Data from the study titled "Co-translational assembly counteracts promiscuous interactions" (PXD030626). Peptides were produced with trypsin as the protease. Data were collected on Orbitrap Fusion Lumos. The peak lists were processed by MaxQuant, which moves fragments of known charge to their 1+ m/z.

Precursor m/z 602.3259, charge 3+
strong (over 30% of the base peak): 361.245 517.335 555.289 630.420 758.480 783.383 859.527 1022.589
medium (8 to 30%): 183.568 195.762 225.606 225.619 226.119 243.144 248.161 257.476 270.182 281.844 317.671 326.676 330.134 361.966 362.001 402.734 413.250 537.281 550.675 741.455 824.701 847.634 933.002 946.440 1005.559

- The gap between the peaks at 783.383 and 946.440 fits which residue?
  It works out to 163.057, which fits tyrosine (Y) (residue mass 163.063).

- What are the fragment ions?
  y2 +TK: 248.161
y3 +L: 361.245
y5 +GV: 517.335
y6 +L: 630.420
y7 +Q: 758.480
y8 +T: 859.527
y9 +Y: 1022.589
b2 +KN: 243.144
b5 +PQS: 555.289
b6^2 +P: 326.676
b7 +M: 783.383
b8 +Y: 946.440
y7-NH3: 741.455
y9-NH3: 1005.559
b2-NH3: 226.119
b5-H2O: 537.281
b6-H2O^2: 317.671
int(LGV): 270.182

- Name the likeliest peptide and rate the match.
  KNPQSPMYTQLGVLTK [0.99]

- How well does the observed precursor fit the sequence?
  The mass error is +0.3 ppm, as the calculated m/z is 602.3257.